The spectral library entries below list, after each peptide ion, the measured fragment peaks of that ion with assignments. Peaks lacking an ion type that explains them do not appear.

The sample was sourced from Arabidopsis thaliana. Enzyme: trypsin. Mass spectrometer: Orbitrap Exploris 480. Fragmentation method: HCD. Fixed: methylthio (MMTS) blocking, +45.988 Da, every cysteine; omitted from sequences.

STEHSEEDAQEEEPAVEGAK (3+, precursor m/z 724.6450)
129.067;4 <int GA>
129.102;5 <y1-H2O>
169.098;8 <int PA>
200.104;8 <int AQ>
241.082;14 <int EE-H2O>
259.093;14 <int EE>
267.110;4 <int EH>
275.172;15 <y3>
329.147;4 <int AQE>
336.191;31 <y7++>
370.126;7 <int EEE-H2O>
386.206;5 <y4-H2O>
388.138;4 <int EEE>
397.210;7 <int EPAV>
404.216;16 <y4>
449.168;6 <b8-H2O++>
454.231;14 <int PAVEG>
455.191;7 <b4>
458.171;16 <b8++>
484.681;6 <b9-H2O++>
493.690;14 <b9++>
503.285;10 <y5>
542.220;4 <b5>
548.715;4 <b10-H2O++>
557.295;36 <y6-NH3>
557.719;5 <b10++>
574.322;11 <y6>
622.241;5 <b11++>
653.254;4 <b6-H2O>
671.262;10 <b6>
671.374;100 <y7>
782.408;8 <y8-H2O>
800.310;18 <b7>
800.418;22 <y8>
897.323;6 <b8-H2O>
911.449;5 <y9-H2O>
915.336;48 <b8>
929.460;23 <y9>
958.376;4 <a9>
968.361;6 <b9-H2O>
986.375;30 <b9>
1040.497;5 <y10-H2O>
1058.504;21 <y10>
1096.423;4 <b10-H2O>
1114.429;20 <b10>
1169.547;4 <y11-NH3>
1170.546;4 <y11-NH3 iso1>
1243.476;6 <b11>
Match confidence: almost certain

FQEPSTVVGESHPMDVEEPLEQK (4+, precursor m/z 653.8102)
120.081;47 <imm. F>
129.103;14 <y1-H2O>
147.113;12 <y1>
225.099;13 <int SH>
257.162;23 <y2-H2O>
258.109;18 <int QE>
258.145;20 <y2-NH3>
259.109;10 <b2-NH3>
275.173;29 <y2>
276.135;63 <b2>
307.680;34 <y5++>
340.187;10 <int EPL>
386.206;17 <y3-H2O>
404.216;17 <y3>
405.178;54 <b3>
411.164;15 <int GESH>
468.248;17 <int PLEQ>
517.298;17 <y4>
614.353;100 <y5>
672.298;45 <b6-H2O>
690.310;42 <b6>
701.286;10 <int PMDVEE>
725.387;14 <y6-H2O>
726.345;20 <y12++>
743.395;17 <y6>
771.373;17 <b7-H2O>
789.380;42 <b7>
862.897;72 <y15++>
872.437;14 <y7>
912.429;64 <y16++>
971.506;10 <y8>
1314.628;64 <y11>
Match confidence: almost certain

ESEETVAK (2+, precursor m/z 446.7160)
129.103;41 <y1-H2O>
130.087;24 <y1-NH3>
147.113;58 <y1>
189.087;30 <a2>
199.072;54 <b2-H2O>
200.140;20 <y2-H2O>
213.088;17 <int ET-H2O>
217.084;12 <b2>
218.150;100 <y2>
231.097;6 <int ET>
241.083;15 <int EE-H2O>
259.094;9 <int EE>
317.219;34 <y3>
328.115;15 <b3-H2O>
373.191;11 <y7-H2O++>
418.267;52 <y4>
529.300;23 <y5-H2O>
547.309;52 <y5>
658.343;25 <y6-H2O>
676.355;36 <y6>
763.386;18 <y7>
Match confidence: almost certain

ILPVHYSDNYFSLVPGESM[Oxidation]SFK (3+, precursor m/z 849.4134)
120.081;38 <imm. F>
136.076;37 <imm. Y>
169.134;8 <int PV-CO>
197.129;5 <int PV>
199.181;22 <a2>
201.124;5 <int SL>
227.177;12 <b2>
284.125;4 <int PGE>
334.188;4 <int PVH>
381.214;4 <y3>
417.704;5 <y8-CH4SO++>
449.703;33 <y8++>
551.285;5 <y5-CH4SO>
601.798;7 <b10++>
615.283;4 <y5>
709.841;5 <b12-H2O++>
737.350;4 <y7-CH4SO>
801.346;13 <y7>
834.401;61 <y8-CH4SO>
880.386;6 <y8-H2O>
898.399;100 <y8>
925.485;4 <b8>
933.468;5 <y9-CH4SO>
997.469;9 <y9>
1039.527;17 <b9>
1202.584;22 <b10>
1349.664;5 <b11>
1418.673;18 <b12-H2O>
1436.689;7 <b12>
1532.759;4 <b13-NH3>
1549.772;5 <b13>
Match confidence: almost certain

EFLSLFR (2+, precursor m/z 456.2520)
120.081;28 <imm. F>
158.093;4 <y1-NH3>
173.129;7 <int LS-CO>
175.120;18 <y1>
183.113;3 <int LS-H2O>
201.124;5 <int LS>
249.124;38 <a2>
259.109;6 <b2-H2O>
277.119;6 <b2>
305.161;14 <y2-NH3>
322.189;17 <y2>
372.193;4 <b3-H2O>
435.272;22 <y3>
522.305;100 <y4>
617.379;5 <y5-H2O>
635.388;51 <y5>
782.456;5 <y6>
Match confidence: almost certain